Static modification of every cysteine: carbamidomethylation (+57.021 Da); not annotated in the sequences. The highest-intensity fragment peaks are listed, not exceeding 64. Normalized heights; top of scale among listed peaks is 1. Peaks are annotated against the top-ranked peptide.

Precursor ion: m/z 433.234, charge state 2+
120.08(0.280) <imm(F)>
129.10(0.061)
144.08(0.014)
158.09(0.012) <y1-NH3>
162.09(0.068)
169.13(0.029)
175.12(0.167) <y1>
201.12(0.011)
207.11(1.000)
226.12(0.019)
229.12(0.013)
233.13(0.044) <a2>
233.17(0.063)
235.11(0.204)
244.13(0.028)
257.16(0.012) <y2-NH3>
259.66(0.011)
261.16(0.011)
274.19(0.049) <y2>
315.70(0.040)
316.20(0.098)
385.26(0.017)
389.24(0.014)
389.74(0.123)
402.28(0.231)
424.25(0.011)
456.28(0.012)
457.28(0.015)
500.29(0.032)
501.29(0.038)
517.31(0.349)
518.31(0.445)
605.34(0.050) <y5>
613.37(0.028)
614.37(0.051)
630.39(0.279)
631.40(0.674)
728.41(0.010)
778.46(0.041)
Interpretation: M[Oxidation]LPSFVR
Chance of being right: 75%
Alternatives: M[Oxidation]LSPFVR - 15%
These differ by one swap of neighbours.
Precursor neutral mass: 864.453 Da

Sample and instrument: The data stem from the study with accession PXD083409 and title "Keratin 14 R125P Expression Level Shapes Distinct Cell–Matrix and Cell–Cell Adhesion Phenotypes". This one is from Homo sapiens. Recorded for this sample: material: integrin adhesion complexes from keratinocytes; time: 72 h culture; extract: DTBP-crosslinked integrin adhesion complex isolation, in-gel trypsin digestion. The digestion used trypsin. Run on Q Exactive HF.